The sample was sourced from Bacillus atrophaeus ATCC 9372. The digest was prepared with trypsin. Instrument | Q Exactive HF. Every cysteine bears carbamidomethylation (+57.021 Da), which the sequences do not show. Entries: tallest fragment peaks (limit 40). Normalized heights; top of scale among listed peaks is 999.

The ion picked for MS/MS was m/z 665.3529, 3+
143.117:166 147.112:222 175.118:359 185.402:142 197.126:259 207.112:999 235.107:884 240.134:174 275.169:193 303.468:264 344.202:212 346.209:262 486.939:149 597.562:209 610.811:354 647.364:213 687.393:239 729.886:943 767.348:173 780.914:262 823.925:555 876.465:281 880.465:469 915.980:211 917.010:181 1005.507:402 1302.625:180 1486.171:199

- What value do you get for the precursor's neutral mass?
  Take the m/z, subtract 1.00728, multiply what remains by 3, and you get 1993.037 Da.

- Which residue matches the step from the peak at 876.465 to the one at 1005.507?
  Here the gap is 129.042, a match for glutamine (Q) with deamidation with its residue mass of 129.043.

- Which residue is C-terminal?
  Lysine [K].

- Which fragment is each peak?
  y1 (147.112), internal PV (197.126), a2 (207.112), b2 (235.107), y2 (275.169), y3 (346.209), y6 (647.364), y14^2 (729.886), y16^2 (823.925), y9 (876.465), y17^2 (880.465), y18^2 (915.980), y10 (1005.507)

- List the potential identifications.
  YAISTPVEKQ[Deamidated]SAASTIAQK
Confidence: 0.98

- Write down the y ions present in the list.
  y1, y2, y3, y6, y9, y10, y14, y16, y17 and y18.

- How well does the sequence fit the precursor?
  Since the calculated m/z is 665.3529, the error works out to 0.0 ppm.

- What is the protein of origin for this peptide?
  Pyruvate dehydrogenase E1 component subunit alpha (BATR1942_05060, A0ABN3Z841), residues 207 to 225.

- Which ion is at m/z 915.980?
  mz=915.980; ion=y18^2; description=the last 18 residues (AISTPVEKQSAASTIAQK), charge 2+